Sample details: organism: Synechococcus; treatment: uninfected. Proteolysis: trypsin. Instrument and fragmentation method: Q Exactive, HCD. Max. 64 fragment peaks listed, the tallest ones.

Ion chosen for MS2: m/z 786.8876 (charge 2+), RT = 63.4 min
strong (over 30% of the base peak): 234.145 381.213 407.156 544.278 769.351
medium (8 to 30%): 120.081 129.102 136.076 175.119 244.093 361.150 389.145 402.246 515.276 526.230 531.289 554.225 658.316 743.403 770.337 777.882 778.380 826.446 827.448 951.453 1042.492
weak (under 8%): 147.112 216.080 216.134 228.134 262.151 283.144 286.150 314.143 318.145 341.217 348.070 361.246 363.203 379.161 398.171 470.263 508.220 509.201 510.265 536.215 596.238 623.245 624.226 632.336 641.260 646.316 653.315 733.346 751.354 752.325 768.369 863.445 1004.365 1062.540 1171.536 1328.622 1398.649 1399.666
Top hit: VQSNDNIRDEVQR, 99%
Chemical formula: C62H105N23O25
Error: -2.9 ppm
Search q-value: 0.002
Observed mass: 1571.761 Da
Order not fixed by the main ion series: V1-Q2, S3-D5, N6-R8, V11-Q12
Peaks accounted for:
y1	175.119
b2	228.134
y2-17	286.150
y3	402.246
y8^2	515.276
b5-18	526.230
y4	531.289
y5	646.316
precursor-18^2	777.882
precursor-17^2	778.380
b9	1042.492
b10	1171.536
y11-17	1328.622